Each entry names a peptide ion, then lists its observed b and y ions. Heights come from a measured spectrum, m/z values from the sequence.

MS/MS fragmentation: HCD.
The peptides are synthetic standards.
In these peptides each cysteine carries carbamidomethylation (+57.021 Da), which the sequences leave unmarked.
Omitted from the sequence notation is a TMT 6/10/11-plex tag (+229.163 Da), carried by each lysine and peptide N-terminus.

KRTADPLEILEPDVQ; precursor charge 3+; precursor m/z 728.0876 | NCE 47
147.076|19% = y1+
246.145|5% = y2+
372.268|2% = b2++
458.225|2% = y4+
458.311|4% = b4++
515.824|100% = b5++
564.351|4% = b6++
587.428|2% = b1+
620.893|8% = b7++
685.414|31% = b8++
741.956|4% = b9++
1030.641|8% = b5+
1369.820|2% = b8+

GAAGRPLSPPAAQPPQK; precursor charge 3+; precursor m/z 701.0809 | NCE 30
287.192|1% = b1+
301.197|12% = y3++
321.698|7% = b5++
349.724|66% = y4++
358.229|2% = b2+
376.276|10% = y1+
426.766|3% = b7++
429.266|2% = b3+
470.282|13% = b8++
504.334|3% = y2+
518.809|1% = b9++
567.335|2% = b10++
581.843|15% = y9++
601.387|23% = y3+
602.854|8% = b11++
625.359|5% = y10++
638.372|17% = b12++
642.388|2% = b5+
698.440|74% = y4+
702.401|100% = b13++
750.928|8% = b14++
808.478|2% = y13++
826.498|4% = y5+
836.988|2% = y14++
863.484|5% = b16++
872.507|6% = y15++
897.536|5% = y6+
908.026|2% = y16++
939.557|5% = b8+
968.573|2% = y7+
1065.625|4% = y8+
1162.678|8% = y9+
1204.700|2% = b11+
1249.710|2% = y10+
1275.737|7% = b12+
1403.796|27% = b13+
1459.847|2% = y12+

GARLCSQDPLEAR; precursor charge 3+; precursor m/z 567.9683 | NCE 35
175.119|15% = y1+
246.156|31% = y2+
257.669|3% = b3++
293.171|1% = y5++
375.199|1% = y3+
437.742|1% = b6++
488.283|3% = y4+
501.771|4% = b7++
559.285|100% = b8++
585.336|61% = y5+
607.811|10% = b9++
664.353|12% = b10++
700.362|4% = y6+
728.874|21% = b11++
764.393|4% = b12++
828.421|1% = y7+
915.453|3% = y8+
1117.562|3% = b8+

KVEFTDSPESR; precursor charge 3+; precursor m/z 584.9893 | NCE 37
175.119|18% = y1+
262.151|62% = y2+
294.218|13% = b1++
343.752|8% = b2++
408.273|35% = b3++
481.807|12% = b4++
488.246|8% = y4+
532.331|8% = b5++
575.278|70% = y5+
587.428|4% = b1+
589.845|100% = b6++
633.361|43% = b7++
681.887|5% = b8++
686.497|1% = b2+
690.305|7% = y6+
746.408|29% = b9++
789.924|9% = b10++
791.353|9% = y7+
815.539|3% = b3+
938.421|11% = y8+
962.608|1% = b4+
1067.464|7% = y9+
1166.532|7% = y10+
1178.682|3% = b6+
1265.714|3% = b7+

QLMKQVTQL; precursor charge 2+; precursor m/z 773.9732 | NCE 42
132.102|2% = y1+
260.160|2% = y2+
358.229|92% = b1+
361.208|3% = y3+
471.313|62% = b2+
480.309|44% = b4++
544.339|100% = b5++
593.873|39% = b6++
602.353|41% = b3+
644.397|23% = b7++
708.426|12% = b8++
945.593|9% = y6+
959.611|7% = b4+
1076.634|7% = y7+
1087.670|12% = b5+
1189.718|5% = y8+

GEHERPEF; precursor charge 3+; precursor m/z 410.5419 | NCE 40
166.086|21% = y1+
277.150|18% = b3++
287.192|43% = b1+
295.129|1% = y2+
341.672|6% = b4++
392.182|12% = y3+
407.696|3% = y6++
416.234|100% = b2+
419.722|6% = b5++
468.248|3% = b6++
548.283|12% = y4+
553.293|16% = b3+
677.325|21% = y5+
682.336|5% = b4+
814.384|2% = y6+

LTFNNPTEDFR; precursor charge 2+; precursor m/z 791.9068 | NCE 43
175.119|24% = y1+
322.187|100% = y2+
343.254|22% = b1+
437.214|6% = y3+
444.302|16% = b2+
566.257|1% = y4+
591.370|8% = b3+
705.413|14% = b4+
764.357|5% = y6+
819.456|10% = b5+
878.400|2% = y7+
992.443|1% = y8+
1139.512|2% = y9+
1240.559|3% = y10+

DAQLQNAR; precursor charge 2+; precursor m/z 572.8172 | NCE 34
175.119|80% = y1+
246.156|19% = y2+
345.197|62% = b1+
416.234|27% = b2+
544.293|100% = b3+
601.342|17% = y5+
657.377|61% = b4+
729.400|15% = y6+
785.435|64% = b5+
800.437|91% = y7+
899.478|49% = b6+
970.516|40% = b7+

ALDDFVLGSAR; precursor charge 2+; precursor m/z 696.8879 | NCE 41
175.119|51% = y1+
246.156|8% = y2+
301.207|38% = b1+
333.188|5% = y3+
390.210|13% = y4+
414.291|15% = b2+
503.294|11% = y5+
529.318|32% = b3+
602.362|7% = y6+
644.345|100% = b4+
749.430|77% = y7+
791.414|73% = b5+
864.457|45% = y8+
890.482|41% = b6+
979.484|12% = y9+
1003.566|7% = b7+
1060.588|5% = b8+
1092.568|14% = y10+
1147.620|2% = b9+

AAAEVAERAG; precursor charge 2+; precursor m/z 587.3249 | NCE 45
147.076|7% = y2+
301.207|30% = b1+
303.178|33% = y3+
372.244|23% = b2+
432.220|5% = y4+
443.282|28% = b3+
503.257|7% = y5+
514.290|9% = b8++
572.324|100% = b4+
602.326|21% = y6+
671.393|37% = b5+
731.368|5% = y7+
742.430|23% = b6+
802.405|8% = y8+
871.472|8% = b7+
873.442|13% = y9+